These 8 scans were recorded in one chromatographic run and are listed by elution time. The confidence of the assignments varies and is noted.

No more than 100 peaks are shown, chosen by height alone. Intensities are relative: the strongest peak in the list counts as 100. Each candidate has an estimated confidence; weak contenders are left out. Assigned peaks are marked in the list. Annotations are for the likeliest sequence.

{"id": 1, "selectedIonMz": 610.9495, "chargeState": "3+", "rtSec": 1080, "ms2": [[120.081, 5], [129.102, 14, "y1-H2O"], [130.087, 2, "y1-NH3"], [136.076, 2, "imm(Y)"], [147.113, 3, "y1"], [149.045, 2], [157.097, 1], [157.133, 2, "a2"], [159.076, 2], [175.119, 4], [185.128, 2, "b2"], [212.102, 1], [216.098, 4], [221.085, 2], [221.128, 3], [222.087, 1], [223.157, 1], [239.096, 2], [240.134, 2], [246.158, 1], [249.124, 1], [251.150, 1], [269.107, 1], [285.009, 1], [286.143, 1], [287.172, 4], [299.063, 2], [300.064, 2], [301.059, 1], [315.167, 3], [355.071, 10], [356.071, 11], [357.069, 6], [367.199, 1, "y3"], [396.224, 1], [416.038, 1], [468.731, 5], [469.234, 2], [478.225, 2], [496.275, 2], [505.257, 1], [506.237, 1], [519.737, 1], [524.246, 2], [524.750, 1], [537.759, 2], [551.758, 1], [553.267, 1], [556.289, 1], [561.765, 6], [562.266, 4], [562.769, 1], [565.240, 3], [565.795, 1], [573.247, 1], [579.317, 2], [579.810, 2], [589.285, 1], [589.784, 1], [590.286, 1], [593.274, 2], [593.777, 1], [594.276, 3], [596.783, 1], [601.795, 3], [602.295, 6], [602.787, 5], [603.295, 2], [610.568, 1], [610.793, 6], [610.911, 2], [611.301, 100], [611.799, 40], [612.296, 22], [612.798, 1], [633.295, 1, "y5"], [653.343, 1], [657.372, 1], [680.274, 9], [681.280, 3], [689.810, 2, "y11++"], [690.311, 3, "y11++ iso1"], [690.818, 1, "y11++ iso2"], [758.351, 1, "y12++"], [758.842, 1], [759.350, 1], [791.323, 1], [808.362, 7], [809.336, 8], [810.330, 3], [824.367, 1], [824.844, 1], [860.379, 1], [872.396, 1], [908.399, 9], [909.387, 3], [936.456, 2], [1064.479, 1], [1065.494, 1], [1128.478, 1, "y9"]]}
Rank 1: LAMHHIDENHEHGYK - strong
Modifications: none
From protein: Cystatin fetuin-A-type domain-containing protein (ahsg1, A0A8P4FWC9)

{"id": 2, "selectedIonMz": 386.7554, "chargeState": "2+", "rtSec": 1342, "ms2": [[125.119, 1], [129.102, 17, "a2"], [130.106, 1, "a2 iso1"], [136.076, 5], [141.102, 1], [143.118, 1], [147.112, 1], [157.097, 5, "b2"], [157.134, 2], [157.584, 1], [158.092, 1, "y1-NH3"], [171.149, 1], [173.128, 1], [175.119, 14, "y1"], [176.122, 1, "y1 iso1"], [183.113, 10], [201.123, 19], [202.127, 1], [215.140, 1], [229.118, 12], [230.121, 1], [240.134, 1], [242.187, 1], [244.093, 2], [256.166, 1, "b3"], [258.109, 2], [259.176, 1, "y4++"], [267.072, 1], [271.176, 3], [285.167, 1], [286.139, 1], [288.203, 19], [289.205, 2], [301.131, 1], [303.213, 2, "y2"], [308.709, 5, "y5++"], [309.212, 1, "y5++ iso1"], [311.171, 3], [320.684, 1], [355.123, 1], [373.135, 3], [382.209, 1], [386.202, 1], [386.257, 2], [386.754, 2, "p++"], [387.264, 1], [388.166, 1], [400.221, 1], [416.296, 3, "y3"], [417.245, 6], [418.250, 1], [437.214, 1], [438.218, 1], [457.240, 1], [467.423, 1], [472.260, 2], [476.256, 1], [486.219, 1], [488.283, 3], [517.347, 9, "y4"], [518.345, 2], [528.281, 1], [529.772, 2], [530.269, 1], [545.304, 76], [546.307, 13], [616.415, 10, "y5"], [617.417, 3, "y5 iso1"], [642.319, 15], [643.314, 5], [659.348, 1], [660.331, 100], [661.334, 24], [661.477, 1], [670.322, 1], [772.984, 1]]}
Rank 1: VGVTLKR - very strong
Modifications: none
From protein: Myosin IXA (A0A8C4HKM4)

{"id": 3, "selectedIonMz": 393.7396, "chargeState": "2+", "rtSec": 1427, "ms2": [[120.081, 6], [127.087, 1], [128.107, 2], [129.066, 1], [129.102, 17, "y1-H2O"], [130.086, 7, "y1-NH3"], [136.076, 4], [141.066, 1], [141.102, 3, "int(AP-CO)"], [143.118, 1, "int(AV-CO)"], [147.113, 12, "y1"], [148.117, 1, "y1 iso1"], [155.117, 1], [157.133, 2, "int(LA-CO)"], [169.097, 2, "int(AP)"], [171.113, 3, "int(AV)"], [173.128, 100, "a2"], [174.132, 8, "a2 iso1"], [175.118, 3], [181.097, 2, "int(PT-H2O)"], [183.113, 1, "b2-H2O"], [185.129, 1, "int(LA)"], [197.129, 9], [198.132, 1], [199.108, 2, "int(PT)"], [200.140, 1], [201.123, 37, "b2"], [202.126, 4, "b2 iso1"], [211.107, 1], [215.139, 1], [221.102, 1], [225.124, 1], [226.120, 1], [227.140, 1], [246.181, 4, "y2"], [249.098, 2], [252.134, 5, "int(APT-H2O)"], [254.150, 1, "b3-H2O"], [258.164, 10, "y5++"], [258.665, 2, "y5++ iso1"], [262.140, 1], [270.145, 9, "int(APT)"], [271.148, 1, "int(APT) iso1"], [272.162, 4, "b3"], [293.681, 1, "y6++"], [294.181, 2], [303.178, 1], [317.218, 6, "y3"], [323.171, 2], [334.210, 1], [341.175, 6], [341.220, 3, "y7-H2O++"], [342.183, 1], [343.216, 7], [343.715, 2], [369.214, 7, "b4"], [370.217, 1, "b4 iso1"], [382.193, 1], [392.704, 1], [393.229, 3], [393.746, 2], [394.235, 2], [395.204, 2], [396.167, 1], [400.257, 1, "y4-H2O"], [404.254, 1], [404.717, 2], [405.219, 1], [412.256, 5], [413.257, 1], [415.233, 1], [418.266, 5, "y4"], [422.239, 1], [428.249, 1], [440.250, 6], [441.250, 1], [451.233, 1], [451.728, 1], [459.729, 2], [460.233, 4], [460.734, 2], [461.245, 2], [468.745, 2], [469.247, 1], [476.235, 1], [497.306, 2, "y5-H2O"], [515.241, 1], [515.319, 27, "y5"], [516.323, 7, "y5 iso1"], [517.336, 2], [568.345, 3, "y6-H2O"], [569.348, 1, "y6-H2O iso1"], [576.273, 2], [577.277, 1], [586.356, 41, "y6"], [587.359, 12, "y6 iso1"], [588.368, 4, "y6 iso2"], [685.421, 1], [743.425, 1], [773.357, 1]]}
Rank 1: SLAPTAVK - very strong
Modifications: none
From protein: Inter-alpha-trypsin inhibitor heavy chain 2 (itih2, A0A8C4NZU9)

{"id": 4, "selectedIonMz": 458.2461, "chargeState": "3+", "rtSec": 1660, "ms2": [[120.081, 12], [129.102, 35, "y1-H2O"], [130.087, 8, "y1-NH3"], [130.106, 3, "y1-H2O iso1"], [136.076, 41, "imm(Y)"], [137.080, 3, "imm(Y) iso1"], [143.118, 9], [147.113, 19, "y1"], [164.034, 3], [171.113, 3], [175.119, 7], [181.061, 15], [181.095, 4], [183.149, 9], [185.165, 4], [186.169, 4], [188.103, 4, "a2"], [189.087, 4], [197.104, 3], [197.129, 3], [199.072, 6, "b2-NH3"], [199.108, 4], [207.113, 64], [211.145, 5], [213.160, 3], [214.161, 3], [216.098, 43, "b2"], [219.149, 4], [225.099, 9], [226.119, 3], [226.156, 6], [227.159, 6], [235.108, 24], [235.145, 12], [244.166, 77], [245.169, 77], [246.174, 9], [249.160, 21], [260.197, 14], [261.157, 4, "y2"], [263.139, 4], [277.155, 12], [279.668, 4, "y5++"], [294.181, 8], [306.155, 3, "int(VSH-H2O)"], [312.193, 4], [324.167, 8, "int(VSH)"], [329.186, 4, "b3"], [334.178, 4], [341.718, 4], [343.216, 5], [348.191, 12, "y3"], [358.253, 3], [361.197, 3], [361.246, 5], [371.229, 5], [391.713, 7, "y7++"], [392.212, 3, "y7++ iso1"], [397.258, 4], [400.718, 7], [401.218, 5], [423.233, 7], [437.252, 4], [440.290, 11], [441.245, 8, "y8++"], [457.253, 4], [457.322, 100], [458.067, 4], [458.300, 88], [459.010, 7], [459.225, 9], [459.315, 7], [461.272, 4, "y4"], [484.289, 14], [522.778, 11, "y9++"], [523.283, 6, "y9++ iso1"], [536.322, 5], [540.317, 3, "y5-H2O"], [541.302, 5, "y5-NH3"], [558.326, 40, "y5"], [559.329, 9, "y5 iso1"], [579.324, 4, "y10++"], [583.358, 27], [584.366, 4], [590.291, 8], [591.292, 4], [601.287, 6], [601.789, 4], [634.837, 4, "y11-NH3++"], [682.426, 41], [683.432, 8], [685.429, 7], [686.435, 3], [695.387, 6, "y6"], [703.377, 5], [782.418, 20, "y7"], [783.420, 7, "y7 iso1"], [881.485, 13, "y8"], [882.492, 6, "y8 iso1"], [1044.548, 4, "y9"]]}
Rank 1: SQLYVSHPLSNK - very strong
Modifications: none
From protein: Protein Z, vitamin K-dependent plasma glycoprotein b (A0A8C4HB33)
Likely interfering peptide: SFVVSHLK, charge 2, m/z 458.77; its peaks: 235.11 -> b2, 260.20 -> y2, 334.18 -> b3, 397.26 -> y3, 484.29 -> y4, 583.36 -> y5, 682.43 -> y6

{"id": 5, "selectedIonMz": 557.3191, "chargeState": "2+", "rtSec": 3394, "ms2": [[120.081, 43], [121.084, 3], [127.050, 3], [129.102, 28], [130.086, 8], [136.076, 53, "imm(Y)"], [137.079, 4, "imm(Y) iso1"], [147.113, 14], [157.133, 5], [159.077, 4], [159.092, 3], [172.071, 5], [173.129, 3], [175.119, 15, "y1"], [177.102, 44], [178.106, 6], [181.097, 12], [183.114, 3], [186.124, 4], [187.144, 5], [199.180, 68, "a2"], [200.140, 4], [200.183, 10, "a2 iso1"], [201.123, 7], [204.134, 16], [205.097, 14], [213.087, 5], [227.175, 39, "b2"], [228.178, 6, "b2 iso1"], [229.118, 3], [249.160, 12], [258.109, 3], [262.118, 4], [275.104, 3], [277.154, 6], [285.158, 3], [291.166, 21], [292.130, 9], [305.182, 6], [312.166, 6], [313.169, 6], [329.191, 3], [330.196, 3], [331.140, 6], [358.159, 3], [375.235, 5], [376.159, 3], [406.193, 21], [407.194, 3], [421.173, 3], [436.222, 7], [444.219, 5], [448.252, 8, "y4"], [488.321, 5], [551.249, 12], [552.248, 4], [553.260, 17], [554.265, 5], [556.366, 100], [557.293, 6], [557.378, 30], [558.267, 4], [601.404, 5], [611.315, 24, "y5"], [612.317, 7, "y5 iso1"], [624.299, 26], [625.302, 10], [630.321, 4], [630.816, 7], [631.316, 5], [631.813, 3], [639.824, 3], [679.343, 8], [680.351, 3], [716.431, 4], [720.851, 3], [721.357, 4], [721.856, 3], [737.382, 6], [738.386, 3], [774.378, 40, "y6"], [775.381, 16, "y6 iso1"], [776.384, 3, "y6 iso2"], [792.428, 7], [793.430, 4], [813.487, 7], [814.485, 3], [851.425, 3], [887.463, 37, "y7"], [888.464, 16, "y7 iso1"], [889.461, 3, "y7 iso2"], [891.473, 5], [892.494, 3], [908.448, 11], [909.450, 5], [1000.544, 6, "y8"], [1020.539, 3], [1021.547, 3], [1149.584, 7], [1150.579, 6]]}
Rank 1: LLIYYATTR - very strong
Modifications: none
From protein: Ig-like domain-containing protein (A0A8P4GL24)
Likely interfering peptide: GFGNIAFDSGK, charge 2, m/z 556.77; its peaks: 147.11 -> y1, 204.13 -> y2, 205.10 -> b2, 262.12 -> b3, 291.17 -> y3, 376.16 -> b4, 406.19 -> y4, 553.26 -> y5, 624.30 -> y6, 737.38 -> y7, 851.43 -> y8, 908.45 -> y9

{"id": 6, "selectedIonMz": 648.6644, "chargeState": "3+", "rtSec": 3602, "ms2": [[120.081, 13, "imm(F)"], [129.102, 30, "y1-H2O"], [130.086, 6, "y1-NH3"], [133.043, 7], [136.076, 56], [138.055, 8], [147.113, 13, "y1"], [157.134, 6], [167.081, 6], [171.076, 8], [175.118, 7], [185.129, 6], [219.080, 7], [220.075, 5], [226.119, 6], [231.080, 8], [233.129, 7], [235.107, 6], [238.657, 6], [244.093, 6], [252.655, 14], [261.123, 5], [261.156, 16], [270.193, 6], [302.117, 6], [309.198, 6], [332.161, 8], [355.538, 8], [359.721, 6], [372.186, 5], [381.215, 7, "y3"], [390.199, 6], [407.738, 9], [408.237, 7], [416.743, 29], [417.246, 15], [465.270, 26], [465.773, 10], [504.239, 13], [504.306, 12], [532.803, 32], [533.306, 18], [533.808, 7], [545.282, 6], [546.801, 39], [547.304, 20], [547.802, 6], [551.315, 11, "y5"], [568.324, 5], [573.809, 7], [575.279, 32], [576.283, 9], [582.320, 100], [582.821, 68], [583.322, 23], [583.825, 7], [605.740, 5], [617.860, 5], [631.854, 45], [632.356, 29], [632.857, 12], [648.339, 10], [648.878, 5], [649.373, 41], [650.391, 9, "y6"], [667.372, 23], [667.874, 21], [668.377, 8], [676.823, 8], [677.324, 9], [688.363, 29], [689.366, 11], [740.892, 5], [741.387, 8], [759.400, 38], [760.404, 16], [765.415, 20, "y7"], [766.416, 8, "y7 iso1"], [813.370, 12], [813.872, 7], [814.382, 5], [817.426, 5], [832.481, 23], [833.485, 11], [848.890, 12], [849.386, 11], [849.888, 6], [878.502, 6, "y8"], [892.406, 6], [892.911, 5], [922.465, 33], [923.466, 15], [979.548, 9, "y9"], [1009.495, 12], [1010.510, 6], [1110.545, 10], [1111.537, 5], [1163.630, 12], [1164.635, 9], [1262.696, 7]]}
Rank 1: QMLKEM(ox)TSTIDVGLSFK - moderate or QM(ox)LKEMTSTIDVGLSFK - very weak
The fragments leave the site open.
From protein: Complement component C9 (A0A8C4F532)

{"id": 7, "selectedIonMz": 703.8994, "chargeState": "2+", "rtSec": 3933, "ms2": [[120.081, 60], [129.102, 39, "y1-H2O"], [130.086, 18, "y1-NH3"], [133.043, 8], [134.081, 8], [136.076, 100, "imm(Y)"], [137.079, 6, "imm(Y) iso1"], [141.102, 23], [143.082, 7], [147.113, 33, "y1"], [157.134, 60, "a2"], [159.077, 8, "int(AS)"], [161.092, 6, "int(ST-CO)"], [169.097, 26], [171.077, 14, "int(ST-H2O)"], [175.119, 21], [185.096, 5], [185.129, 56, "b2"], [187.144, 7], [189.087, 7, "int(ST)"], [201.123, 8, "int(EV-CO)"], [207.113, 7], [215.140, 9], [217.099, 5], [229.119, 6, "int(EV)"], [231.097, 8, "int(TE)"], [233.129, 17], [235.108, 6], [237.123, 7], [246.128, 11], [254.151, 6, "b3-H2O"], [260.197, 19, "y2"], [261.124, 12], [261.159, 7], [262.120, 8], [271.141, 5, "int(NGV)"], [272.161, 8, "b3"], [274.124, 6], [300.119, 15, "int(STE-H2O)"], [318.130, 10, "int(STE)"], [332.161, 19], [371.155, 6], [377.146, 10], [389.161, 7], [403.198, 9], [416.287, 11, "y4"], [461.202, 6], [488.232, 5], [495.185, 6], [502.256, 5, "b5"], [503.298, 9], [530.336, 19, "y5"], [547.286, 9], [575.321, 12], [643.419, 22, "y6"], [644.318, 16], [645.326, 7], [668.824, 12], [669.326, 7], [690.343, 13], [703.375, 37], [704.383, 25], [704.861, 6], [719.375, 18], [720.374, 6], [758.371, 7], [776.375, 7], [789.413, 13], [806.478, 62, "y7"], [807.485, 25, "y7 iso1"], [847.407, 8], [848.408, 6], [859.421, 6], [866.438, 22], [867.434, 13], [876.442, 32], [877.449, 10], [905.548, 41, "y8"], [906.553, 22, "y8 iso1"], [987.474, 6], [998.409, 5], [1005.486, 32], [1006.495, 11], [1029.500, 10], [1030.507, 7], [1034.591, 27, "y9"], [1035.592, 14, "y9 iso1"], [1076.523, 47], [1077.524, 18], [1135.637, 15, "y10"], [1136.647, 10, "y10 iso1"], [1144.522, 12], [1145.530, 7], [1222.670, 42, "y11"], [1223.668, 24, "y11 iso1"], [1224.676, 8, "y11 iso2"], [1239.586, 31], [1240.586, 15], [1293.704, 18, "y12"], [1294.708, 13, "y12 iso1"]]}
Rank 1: IASTEVYLNGVLK - very strong
Modifications: none
From protein: Vitellogenin domain-containing protein (pum2, A0A8C4GTF6)

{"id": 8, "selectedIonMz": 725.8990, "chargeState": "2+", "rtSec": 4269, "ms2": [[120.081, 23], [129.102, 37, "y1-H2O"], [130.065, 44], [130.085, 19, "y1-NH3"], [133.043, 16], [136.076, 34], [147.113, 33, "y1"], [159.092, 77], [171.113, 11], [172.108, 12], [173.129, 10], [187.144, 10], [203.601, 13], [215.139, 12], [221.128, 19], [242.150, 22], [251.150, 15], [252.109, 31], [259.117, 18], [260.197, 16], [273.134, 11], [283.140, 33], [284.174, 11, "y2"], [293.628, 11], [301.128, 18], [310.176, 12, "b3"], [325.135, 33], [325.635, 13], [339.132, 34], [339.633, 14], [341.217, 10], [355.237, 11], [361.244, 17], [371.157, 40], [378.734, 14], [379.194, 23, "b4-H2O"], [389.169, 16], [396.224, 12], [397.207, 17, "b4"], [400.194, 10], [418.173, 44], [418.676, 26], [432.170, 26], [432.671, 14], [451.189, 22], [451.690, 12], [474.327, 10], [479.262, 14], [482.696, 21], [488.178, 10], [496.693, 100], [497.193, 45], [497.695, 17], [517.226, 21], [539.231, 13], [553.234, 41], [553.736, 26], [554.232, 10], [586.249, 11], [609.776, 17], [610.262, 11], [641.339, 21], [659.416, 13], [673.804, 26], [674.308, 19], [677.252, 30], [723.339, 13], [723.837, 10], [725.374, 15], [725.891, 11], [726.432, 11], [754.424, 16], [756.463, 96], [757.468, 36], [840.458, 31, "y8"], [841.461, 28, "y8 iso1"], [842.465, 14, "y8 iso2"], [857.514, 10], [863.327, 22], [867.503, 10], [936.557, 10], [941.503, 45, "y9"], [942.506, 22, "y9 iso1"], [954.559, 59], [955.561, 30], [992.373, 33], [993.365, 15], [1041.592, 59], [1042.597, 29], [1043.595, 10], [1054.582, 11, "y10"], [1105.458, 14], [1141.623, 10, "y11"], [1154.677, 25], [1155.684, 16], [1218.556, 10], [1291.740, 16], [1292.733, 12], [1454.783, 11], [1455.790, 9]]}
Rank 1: (pyro)-QVVSLTGSELGLHK - strong
Modifications: cyclisation to pyroglutamate on the N-terminus
From protein: LRRCT domain-containing protein (LOC127367923, A0A8P4KNU1)

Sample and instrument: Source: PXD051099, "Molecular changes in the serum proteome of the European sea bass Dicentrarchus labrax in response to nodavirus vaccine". Taxon: Dicentrarchus labrax. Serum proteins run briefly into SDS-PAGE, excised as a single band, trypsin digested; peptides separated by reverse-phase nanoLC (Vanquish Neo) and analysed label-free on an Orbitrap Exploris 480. Conditions of this sample: material: blood serum. Enzymatic digestion was performed using trypsin. Note that the instrument was Orbitrap Exploris 480.